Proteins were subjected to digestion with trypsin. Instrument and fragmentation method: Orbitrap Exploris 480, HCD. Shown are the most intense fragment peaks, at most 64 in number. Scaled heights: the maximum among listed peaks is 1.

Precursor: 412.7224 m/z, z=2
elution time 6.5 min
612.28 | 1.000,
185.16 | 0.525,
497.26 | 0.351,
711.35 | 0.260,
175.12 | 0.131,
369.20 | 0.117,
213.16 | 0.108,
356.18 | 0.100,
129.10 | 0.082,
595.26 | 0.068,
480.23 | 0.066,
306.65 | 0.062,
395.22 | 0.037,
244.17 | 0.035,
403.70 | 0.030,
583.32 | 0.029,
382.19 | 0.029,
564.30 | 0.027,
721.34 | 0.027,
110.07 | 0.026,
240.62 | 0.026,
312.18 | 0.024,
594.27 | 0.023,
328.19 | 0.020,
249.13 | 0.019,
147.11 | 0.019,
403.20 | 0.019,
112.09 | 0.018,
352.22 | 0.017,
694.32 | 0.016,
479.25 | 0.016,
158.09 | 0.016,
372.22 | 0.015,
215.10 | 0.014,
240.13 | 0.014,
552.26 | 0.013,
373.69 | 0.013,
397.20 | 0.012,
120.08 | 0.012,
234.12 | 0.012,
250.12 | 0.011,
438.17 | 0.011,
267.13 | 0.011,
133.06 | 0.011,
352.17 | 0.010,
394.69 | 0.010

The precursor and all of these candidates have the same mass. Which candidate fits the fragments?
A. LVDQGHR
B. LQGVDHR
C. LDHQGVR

Answer: A

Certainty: secure
Annotated peaks: 110.07 [imm H], 112.09 [imm R-NH3], 158.09 [y1-NH3], 175.12 [y1], 185.16 [a2], 213.16 [b2], 215.10 [int. VD], 240.62 [y4-NH3++], 249.13 [y4++], 306.65 [y5++], 312.18 [y2], 328.19 [b3], 352.17 [y3-NH3], 356.18 [y6++], 369.20 [y3], 438.17 [int. DQGH], 479.25 [y4-H2O], 480.23 [y4-NH3], 497.26 [y4], 594.27 [y5-H2O], 595.26 [y5-NH3], 612.28 [y5], 694.32 [y6-NH3], 711.35 [y6]